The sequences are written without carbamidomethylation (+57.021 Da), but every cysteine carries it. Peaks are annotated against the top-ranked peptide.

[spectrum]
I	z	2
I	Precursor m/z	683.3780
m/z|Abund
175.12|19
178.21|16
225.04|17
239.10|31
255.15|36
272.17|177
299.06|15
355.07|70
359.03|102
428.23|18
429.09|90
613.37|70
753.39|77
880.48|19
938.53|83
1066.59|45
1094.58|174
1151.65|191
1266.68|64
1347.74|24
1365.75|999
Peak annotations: 175.12 is y1 | 272.17 is y2 | 613.37 is y5 | 938.53 is y8 | 1151.65 is y10 | 1266.68 is y11 | 428.23 is b4 | 753.39 is b7 | 1094.58 is b10 | 255.15 is y2-NH3 | 1066.59 is a10 | 1365.75 is precursor
Candidate: VN(deam)GRPLDLVEPR (confidence 0.98)
PTMs: deamidation on N2
Theoretical neutral mass: 1364.7412 Da
Mass error: +0.2 ppm

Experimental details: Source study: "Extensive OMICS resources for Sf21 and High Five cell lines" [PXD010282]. The study's record names Spodoptera frugiperda and Trichoplusia ni. Sample details: strain: High Five; material: cells; extract: tryptic peptides, high pH reversed-phase prefractionated; method: MaxQuant Andromeda peak list, HCD FTMS. The peptides come from proteins digested with trypsin. Fragments with a clear isotope pattern were recalculated as singly charged ions.